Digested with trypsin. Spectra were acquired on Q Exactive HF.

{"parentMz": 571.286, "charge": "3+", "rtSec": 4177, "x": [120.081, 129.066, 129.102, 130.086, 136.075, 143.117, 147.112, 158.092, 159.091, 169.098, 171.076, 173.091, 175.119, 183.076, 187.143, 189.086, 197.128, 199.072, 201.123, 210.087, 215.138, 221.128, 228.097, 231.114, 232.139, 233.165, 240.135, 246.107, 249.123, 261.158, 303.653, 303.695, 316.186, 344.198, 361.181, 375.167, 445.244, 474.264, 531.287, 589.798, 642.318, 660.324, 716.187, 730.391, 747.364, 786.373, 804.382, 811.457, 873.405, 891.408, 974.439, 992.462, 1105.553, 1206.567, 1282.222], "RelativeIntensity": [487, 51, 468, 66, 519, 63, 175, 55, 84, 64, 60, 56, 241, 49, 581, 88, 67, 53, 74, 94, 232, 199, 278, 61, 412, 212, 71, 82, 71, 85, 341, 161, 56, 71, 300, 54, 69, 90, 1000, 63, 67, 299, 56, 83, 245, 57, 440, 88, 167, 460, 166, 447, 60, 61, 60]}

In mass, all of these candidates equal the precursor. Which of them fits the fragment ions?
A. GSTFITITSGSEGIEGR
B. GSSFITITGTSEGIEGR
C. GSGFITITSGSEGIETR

The answer is A, GSTFITITSGSEGIEGR.

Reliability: 0.99
Fragment matches:
m/z 531.287: y5+
m/z 187.143: int(IT-CO)
m/z 120.081: imm F
m/z 891.408: y9+
m/z 992.462: y10+
m/z 804.382: y8+
m/z 232.139: y2+
m/z 361.181: y3+
m/z 660.324: y6+
m/z 228.097: b3-H2O+
m/z 747.364: y7+
m/z 175.119: y1+
m/z 215.138: int(IT)
m/z 233.165: int(FI-CO)
m/z 221.128: int(TF-CO)
m/z 873.405: y9-H2O+
m/z 974.439: y10-H2O+
m/z 474.264: y4+
m/z 189.086: int(ST)
m/z 261.158: int(FI)
m/z 246.107: b3+
m/z 249.123: int(TF)
m/z 197.128: int(IT-H2O)
m/z 642.318: y6-H2O+
m/z 231.114: int(TF-H2O)
m/z 171.076: int(ST-H2O)
m/z 1105.553: y11+
m/z 786.373: y8-H2O+
m/z 316.186: int(TIT)
m/z 158.092: y1-NH3+
m/z 375.167: b4-H2O+